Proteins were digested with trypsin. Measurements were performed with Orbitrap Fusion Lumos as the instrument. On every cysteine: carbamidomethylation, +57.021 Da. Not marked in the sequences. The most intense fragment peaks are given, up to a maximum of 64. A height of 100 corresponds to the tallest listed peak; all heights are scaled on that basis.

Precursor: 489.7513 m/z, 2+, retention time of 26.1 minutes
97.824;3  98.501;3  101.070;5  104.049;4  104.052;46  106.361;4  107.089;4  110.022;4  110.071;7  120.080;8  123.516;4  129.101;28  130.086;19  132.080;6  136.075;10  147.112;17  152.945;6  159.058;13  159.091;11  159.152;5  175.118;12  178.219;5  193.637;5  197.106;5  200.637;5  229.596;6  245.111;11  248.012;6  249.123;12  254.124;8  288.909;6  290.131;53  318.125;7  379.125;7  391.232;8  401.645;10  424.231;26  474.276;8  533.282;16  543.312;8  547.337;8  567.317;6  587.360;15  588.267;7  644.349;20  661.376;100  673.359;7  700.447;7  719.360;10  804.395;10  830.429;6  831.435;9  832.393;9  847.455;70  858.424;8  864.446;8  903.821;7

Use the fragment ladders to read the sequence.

The neutral mass calculated from the precursor m/z 489.7513 and charge 2+ is 977.488 Da.

y series, read from the C-terminus, starting from water plus a proton (19.018):
y1 147.112: +128.094 = K
y3 391.232: +244.120 = a gap (could be F + P, or L/I + M, in either order)
y4 547.337: +156.105 = R
y5 661.376: +114.039 = N
y6 847.455: +186.079 = W
Subtract the last y ion from the whole peptide (MH+): 131.04 = M

b ions in order from the N-terminus, measured from a proton (1.007):
b2 318.125: +317.118 = a gap (could be M + W, in either order)
b4 588.267: +270.142 = a gap (could be N + R, in either order)
b6 832.393: +244.126 = a gap (could be F + P, or L/I + M, in either order)
How far from the last b ion to MH+ minus water? 128.09 = K

The steps fix MWNR[244.126 Da]K, where a mass stands for residues that they leave open.

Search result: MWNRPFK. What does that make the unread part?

Gap 244.126 -> PF (244.121)
Its calculated mass is 977.491 Da, and the precursor gives 977.488.

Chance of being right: 0.99
Ion assignments:
ion	m/z
imm(M)	104.05
imm(F)	120.08
y1-H2O	129.10
y1-NH3	130.09
y1	147.11
imm(W)	159.09
a2	290.13
b2	318.13
y3	391.23
y6^2	424.23
y4	547.34
b4	588.27
y5-NH3	644.35
y5	661.38
a6	804.40
y6-NH3	830.43
b6	832.39
y6	847.46